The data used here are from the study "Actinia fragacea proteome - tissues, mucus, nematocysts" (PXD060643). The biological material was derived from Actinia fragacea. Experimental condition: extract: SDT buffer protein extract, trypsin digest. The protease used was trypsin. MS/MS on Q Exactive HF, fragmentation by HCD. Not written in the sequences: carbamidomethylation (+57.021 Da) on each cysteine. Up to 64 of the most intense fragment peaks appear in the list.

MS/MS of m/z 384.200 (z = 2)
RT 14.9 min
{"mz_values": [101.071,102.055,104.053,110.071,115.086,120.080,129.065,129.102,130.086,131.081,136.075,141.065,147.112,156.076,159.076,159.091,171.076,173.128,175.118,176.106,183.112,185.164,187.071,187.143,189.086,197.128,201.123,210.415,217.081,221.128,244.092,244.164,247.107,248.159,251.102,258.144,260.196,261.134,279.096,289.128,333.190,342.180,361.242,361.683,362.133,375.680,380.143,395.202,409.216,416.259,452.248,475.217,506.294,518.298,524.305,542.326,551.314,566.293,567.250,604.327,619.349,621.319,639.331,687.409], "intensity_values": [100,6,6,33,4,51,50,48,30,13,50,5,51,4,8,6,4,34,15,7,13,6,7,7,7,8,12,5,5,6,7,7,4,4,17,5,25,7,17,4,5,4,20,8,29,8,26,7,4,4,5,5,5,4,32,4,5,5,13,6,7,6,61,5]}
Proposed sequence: GADYTIK
Estimated confidence: 98%
Modifications: none
Calculated mass: 766.3861 Da
Share of listed intensity explained: 60%
Backbone bonds with an ion: 5 of 6
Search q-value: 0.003
Protein match: Sorbitol dehydrogenase (LOC116290256, A0A6P8HKA1)
Location: 214-220
Observed mass: 766.385 Da
Peaks accounted for:
a2: 101.071
b2: 129.065
y1-18: 129.102
y1-17: 130.086
imm. Y: 136.075
y1: 147.112
int. AD-28: 159.076
int. AD: 187.071
b3: 244.092
int. DY-28: 251.102
y2: 260.196
int. DY: 279.096
y3: 361.242
int. DYT-18: 362.133
int. DYT: 380.143
y4-18: 506.294
y4: 524.305
y5-18: 621.319
y5: 639.331